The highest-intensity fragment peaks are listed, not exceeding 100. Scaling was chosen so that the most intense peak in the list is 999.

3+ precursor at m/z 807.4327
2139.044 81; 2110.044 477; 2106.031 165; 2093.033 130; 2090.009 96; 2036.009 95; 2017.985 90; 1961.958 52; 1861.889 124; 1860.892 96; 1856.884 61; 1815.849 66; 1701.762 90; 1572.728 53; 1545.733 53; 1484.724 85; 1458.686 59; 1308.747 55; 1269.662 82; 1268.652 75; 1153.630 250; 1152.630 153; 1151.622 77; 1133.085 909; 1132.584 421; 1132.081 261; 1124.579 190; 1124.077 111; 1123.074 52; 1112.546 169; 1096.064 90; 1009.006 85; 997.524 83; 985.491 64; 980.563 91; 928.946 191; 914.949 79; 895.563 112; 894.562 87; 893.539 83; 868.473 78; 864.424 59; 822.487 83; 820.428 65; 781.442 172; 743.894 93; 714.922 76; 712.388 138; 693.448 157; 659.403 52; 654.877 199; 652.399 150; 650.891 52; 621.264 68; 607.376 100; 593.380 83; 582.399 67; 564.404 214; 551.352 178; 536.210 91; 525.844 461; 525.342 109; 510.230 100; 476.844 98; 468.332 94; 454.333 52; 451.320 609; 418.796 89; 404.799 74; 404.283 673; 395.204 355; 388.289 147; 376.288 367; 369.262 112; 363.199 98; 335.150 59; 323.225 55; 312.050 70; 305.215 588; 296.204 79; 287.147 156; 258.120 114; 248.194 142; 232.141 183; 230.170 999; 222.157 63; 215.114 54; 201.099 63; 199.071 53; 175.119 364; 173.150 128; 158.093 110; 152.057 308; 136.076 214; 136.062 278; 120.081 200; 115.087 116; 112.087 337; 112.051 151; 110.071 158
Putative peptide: (tmtpro)-VFTESEDRTASAEEIK(tmtpro)
Probability: 99%
Mods: a TMTpro tag on the N-terminus and a TMTpro tag on K16
Calculated monoisotopic mass: 2419.2728 Da
Error: +1.4 ppm
Matched intensity: 32%
Bonds covered: 13 of 15
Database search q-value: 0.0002
Organism: Homo sapiens
Neutral mass: 2419.276 Da
Order not fixed by the main ion series: T9-A10, S11-A12
Ion assignments:
451.320	y1
564.404	y2
693.448	y3
822.487	y4
980.563	y6
1308.747	y9
654.877	y9++
712.388	y10++
820.428	y12++
1009.006	y15++
404.283	b1
551.352	b2
652.399	b3
781.442	b4
868.473	b5
997.524	b6
1112.546	b7
1268.652	b8
864.424	b13++
1856.884	b14
928.946	b14++
985.491	b15++
376.288	a1
112.087	R-NH3 immonium
120.081	F immonium
305.215	intact tag
1269.662	b8 M+1

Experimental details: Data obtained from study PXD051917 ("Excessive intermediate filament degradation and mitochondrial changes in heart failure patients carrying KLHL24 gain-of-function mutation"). Sampled organism(s): Homo sapiens. For digestion, trypsin was used. Instrument = Orbitrap Exploris 480; fragmentation = HCD.